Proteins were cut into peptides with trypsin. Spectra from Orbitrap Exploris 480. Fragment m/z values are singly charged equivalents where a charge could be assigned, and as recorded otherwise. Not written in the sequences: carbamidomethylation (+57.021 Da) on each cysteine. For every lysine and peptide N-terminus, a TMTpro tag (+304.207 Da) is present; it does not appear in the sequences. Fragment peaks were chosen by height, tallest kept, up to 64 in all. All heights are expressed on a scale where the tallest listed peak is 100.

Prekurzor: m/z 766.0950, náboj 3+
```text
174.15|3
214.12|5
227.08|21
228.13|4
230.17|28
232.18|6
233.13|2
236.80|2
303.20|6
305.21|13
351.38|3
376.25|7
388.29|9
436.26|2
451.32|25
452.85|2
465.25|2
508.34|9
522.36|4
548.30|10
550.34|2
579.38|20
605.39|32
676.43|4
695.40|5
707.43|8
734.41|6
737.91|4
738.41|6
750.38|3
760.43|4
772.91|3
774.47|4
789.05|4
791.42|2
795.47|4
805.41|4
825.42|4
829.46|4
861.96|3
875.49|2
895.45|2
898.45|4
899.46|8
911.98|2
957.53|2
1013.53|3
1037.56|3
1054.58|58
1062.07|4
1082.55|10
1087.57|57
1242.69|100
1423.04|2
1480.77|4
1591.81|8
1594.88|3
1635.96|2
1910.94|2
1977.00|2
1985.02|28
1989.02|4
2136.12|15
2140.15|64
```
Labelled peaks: 451.32 = y1 +K | 522.36 = y2 +A | 579.38 = y3 +G | 707.43 = y4 +Q | 957.53 = y6 +YS | 1054.58 = y7 +P | 376.25 = b1 +A | 548.30 = b3 +GD | 1242.69 = b6 +KFD | 1037.56 = y7-NH3 | 760.43 = prec-NH3+++ | 695.40 = DKF internal | 305.21 = tag ion
First choice: AGDKFDPYSQGAK
Probability: 99%
Alternative assignments: nothing close
Modifications: only the fixed ones
Molecular formula: C85[13C]21H165N19[15N]6O30
Mass error: -2.1 ppm
Intensity explained: 38%
Bond coverage: 8 of 12
Precursor neutral mass: 2295.263 Da